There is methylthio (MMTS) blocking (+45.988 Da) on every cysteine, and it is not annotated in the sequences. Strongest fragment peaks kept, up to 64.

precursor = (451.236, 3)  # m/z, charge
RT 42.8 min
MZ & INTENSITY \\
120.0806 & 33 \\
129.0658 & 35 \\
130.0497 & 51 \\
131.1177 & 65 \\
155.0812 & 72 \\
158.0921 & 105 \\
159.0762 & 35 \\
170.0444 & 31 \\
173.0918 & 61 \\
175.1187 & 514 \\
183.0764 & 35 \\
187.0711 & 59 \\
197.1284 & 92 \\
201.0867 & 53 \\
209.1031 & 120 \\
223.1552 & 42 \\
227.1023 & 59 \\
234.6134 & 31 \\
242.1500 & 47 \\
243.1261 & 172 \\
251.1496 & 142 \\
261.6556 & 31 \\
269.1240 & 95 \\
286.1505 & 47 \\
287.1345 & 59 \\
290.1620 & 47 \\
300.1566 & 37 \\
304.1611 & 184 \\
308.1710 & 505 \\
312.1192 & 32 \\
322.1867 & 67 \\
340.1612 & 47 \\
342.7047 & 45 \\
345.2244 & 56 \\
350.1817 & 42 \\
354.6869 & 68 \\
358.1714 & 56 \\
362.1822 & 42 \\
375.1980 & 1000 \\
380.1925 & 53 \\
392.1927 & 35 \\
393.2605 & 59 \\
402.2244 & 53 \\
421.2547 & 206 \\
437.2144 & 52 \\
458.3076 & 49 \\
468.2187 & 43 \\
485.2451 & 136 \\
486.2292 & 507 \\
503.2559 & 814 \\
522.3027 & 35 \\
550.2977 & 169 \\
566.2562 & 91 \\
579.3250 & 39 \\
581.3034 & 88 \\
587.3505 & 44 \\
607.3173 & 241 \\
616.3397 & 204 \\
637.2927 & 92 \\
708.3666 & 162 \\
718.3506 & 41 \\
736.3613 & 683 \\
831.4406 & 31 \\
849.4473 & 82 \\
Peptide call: VAHLEGELQAER
Estimated confidence: 0.99
Formula: C57H94N18O20; Explained intensity: 83%; Bond coverage: 9 of 11; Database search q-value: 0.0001; Residues whose order the peaks leave open: V1-H3
What each peak is:
175.1187	y1
304.1611	y2
375.1980	y3
503.2559	y4
616.3397	y5
308.1710	b3
421.2547	b4
550.2977	b5
607.3173	b6
736.3613	b7
849.4473	b8
158.0921	y1-NH3
286.1505	y2-H2O
287.1345	y2-NH3
358.1714	y3-NH3
485.2451	y4-H2O
486.2292	y4-NH3
243.1261	y4-H2O^2+
300.1566	y5-NH3^2+
290.1620	b3-H2O
718.3506	b7-H2O
831.4406	b8-H2O
393.2605	a4
522.3027	a5
579.3250	a6
708.3666	a7
159.0762	internal EG-CO
173.0918	internal AE-CO
183.0764	internal AE-H2O
187.0711	internal EG
201.0867	internal AE
209.1031	internal AH
223.1552	internal HL-CO
242.1500	internal LQ
251.1496	internal HL
322.1867	internal AHL
362.1822	internal HLE-H2O
380.1925	internal HLE
437.2144	internal HLEG

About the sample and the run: The sample originates from Marchantia polymorpha. Protein cleavage by trypsin. Recorded with HCD fragmentation (instrument: Orbitrap Exploris 480).